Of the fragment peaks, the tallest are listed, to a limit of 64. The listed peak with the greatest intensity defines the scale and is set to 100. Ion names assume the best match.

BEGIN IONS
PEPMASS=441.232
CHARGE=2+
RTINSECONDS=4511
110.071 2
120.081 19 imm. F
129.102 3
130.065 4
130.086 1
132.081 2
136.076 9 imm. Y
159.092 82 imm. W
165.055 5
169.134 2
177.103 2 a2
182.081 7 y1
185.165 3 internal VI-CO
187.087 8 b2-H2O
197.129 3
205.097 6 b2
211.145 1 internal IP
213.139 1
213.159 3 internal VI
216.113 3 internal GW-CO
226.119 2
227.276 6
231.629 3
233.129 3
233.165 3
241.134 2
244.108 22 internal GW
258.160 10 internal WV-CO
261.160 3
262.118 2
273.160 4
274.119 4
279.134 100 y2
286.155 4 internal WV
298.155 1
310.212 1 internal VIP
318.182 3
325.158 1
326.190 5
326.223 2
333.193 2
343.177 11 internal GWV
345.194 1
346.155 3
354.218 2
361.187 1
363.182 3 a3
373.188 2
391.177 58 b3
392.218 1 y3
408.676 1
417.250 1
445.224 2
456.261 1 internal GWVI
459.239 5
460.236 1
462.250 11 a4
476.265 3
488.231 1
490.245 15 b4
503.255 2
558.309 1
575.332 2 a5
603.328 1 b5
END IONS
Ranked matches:
1) FGWVIPY: 90%
Chemical formula: C47H60N8O9
Theoretical neutral mass: 880.4483 Da
Intensity explained: 80%
Measured neutral mass: 880.449 Da
Order taken from the database: F1-G2

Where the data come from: The digest was prepared with trypsin. Fragmentation | HCD.